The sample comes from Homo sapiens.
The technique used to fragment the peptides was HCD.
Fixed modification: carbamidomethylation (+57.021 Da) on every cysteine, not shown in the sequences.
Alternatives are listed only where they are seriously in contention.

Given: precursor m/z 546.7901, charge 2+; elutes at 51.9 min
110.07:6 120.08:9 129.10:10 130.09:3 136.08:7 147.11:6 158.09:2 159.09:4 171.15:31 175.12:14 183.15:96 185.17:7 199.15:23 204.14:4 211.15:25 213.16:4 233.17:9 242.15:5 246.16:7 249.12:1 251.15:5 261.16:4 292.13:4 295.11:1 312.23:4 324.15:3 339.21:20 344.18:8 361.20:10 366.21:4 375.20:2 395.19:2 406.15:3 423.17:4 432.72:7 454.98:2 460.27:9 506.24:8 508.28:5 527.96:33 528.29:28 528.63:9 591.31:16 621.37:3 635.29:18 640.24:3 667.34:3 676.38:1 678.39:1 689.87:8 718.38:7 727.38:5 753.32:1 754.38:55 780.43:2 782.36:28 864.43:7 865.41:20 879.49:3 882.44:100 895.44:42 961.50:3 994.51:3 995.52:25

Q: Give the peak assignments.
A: {"882.44": "y6", "183.15": "a2", "754.38": "y5", "211.15": "b2", "995.52": "y7", "865.41": "y6-17", "339.21": "b3", "591.31": "y4", "175.12": "y1", "361.20": "y2", "460.27": "y3", "344.18": "y2-17", "136.08": "immonium Y", "242.15": "internal IQ", "292.13": "internal QY", "423.17": "internal QYM", "159.09": "immonium W", "158.09": "y1-17", "295.11": "internal YM"}

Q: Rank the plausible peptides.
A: PIQYMVWR
Assignment confidence: 99%
Other possibilities: none found

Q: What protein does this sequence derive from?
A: E3 ubiquitin-protein ligase TRIM69 (TRIM69, Q86WT6), residues 305 to 312.

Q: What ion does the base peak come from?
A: The peak at m/z 882.44 belongs to y6, i.e. the last 6 residues (QYMVWR), charge 1+.

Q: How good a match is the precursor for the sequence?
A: Referenced to the computed m/z of 546.7866, the error is +6.4 ppm.

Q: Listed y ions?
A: y1, y2, y3, y4, y5, y6 and y7.